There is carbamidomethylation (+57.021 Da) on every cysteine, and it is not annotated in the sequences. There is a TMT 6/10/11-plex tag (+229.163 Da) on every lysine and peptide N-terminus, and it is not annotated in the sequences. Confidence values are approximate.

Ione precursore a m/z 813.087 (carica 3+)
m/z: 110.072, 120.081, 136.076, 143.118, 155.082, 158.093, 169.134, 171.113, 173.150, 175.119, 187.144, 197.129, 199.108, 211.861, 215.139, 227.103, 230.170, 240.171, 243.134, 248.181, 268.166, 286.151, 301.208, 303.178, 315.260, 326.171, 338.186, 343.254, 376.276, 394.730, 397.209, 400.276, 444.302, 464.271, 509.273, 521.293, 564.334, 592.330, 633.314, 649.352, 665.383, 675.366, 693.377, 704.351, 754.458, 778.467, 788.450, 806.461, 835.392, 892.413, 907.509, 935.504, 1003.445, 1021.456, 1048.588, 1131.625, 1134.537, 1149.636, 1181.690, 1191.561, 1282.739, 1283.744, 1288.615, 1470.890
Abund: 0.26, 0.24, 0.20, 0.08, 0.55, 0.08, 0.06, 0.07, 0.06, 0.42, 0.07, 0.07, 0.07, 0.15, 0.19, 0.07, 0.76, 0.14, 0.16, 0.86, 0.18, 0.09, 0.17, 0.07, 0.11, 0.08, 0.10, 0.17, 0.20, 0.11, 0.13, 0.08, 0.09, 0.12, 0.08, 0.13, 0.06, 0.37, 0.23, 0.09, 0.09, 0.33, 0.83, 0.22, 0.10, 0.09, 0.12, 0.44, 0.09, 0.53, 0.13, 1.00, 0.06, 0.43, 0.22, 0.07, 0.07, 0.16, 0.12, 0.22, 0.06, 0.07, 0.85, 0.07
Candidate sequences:
1. AYGATLELTPGIEGMAGCIQR, probability 0.99
Mods: only the fixed ones
Chemical formula: C102[13C]4H174N27[15N]O33S2
Intensity explained: 75%
Bond coverage: 18 of 20
Precursor neutral mass: 2436.239 Da
Residues whose order the peaks leave open: G17-I19
Annotated peaks: 136.076 imm. Y | 143.118 internal-GI-CO | 155.082 internal-PG | 158.093 y1-NH3 | 171.113 internal-GI | 175.119 y1 | 187.144 internal-TL-CO | 197.129 internal-TL-H2O | 199.108 internal-TP | 215.139 internal-TL | 230.170 intact tag | 243.134 internal-LE | 268.166 internal-PGI | 286.151 y2-NH3 | 301.208 b1 | 303.178 y2 | 397.209 internal-PGIE | 464.271 b2 | 521.293 b3 | 564.334 a4 | 592.330 b4 | 633.314 y5 | 665.383 a5 | 675.366 b5-H2O | 693.377 b5 | 704.351 y6 | 778.467 a6 | 788.450 b6-H2O | 806.461 b6 | 835.392 y7 | 892.413 y8 | 907.509 a7 | 935.504 b7 | 1003.445 y9-H2O | 1021.456 y9 | 1048.588 b8 | 1131.625 b9-H2O | 1134.537 y10 | 1149.636 b9 | 1191.561 y11 | 1288.615 y12

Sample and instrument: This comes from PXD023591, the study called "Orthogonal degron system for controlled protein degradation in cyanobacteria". The sample derives from Synechococcus elongatus PCC 7942 = FACHB-805. Sample details: strain: PCC 7942; method: TMT labelling, nanoLC-MS/MS Q Exactive HF-X, HCD DDA; mixed conditions: uninduced, 2 h induced, 4 h induced degron system (3 replicates each). Protease for the digest: trypsin.